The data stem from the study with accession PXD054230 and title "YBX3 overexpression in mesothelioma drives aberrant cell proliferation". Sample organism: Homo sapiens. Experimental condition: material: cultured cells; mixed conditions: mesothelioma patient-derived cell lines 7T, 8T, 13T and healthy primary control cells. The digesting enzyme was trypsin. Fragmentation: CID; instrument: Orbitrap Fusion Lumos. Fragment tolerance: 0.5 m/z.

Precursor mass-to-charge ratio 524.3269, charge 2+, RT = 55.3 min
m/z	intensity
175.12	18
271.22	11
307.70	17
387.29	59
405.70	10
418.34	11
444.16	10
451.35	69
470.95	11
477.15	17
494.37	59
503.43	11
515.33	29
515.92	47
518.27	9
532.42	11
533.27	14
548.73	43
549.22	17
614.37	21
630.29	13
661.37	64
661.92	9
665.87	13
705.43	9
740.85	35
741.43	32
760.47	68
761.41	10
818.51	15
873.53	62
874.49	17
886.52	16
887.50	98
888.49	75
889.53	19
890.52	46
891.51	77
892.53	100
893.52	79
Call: (+304.21)-LGGDLLR (0.85); else something unlisted (0.15)
Modified residues: a TMTpro tag on the N-terminus
Molecular formula: C40[13C]7H83N11[15N]2O13
Theoretical neutral mass: 1046.6409 Da
Matched intensity: 19%
Protein: Integrin beta-2 (ITGB2, P05107)
Protein positions: 149-155
Protein's organism: Homo sapiens
Measured neutral mass: 1046.639 Da
Order taken from the database: D4-L5
Annotated peaks: 760.47 is b_5, 873.53 is b_6, 515.33 is precursor-18(2+), 175.12 is y_1, 874.49 is b_6+i, 630.29 is y_6, 271.22 is y_2-17, 418.34 is b_1, 532.42 is b_3, 761.41 is b_5+i